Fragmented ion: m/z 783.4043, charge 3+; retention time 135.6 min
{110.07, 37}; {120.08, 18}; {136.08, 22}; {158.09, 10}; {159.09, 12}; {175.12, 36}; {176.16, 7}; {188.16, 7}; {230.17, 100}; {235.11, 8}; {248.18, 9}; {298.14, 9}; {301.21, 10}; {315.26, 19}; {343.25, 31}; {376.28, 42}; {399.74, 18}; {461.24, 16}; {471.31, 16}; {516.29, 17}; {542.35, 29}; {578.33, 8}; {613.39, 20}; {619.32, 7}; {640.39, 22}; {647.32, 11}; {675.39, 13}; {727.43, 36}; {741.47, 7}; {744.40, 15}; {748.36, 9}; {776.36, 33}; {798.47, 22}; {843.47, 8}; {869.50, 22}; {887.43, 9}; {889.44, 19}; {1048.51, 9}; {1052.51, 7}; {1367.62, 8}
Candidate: [+229.1629]-LQAANAALGDFSSEQLQAER, probability 90%
PTMs: a TMT 6/10/11-plex tag on the N-terminus
Precursor mass error: -2.6 ppm
Matched intensity: 49%
Bonds covered: 9 of 19
Order taken from the database: L8-E14, Q15-E19
Ion assignments:
{110.07, 37} (?); {120.08, 18} (immonium F); {136.08, 22} (?); {158.09, 10} (y1-NH3); {159.09, 12} (?); {175.12, 36} (y1); {176.16, 7} (?); {188.16, 7} (?); {230.17, 100} (cleaved tag); {235.11, 8} (?); {248.18, 9} (?); {298.14, 9} (?); {301.21, 10} (?); {315.26, 19} (a1); {343.25, 31} (b1); {376.28, 42} (?); {399.74, 18} (?); {461.24, 16} (?); {471.31, 16} (b2); {516.29, 17} (?); {542.35, 29} (b3); {578.33, 8} (?); {613.39, 20} (b4); {619.32, 7} (?); {640.39, 22} (?); {647.32, 11} (?); {675.39, 13} (?); {727.43, 36} (b5); {741.47, 7} (?); {744.40, 15} (y6); {748.36, 9} (?); {776.36, 33} (?); {798.47, 22} (b6); {843.47, 8} (?); {869.50, 22} (b7); {887.43, 9} (?); {889.44, 19} (?); {1048.51, 9} (?); {1052.51, 7} (?); {1367.62, 8} (?)

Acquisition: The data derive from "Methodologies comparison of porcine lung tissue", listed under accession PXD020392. Organism: Sus scrofa domesticus. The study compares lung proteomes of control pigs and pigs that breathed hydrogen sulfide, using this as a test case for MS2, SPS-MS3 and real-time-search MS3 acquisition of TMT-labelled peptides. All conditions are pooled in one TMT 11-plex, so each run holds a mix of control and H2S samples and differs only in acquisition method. Experimental condition: material: lung tissue; tmt mix: control and hydrogen sulfide inhalation lung samples; fraction: fraction 4. Protease: trypsin. Data were collected with HCD fragmentation on Orbitrap Fusion Lumos.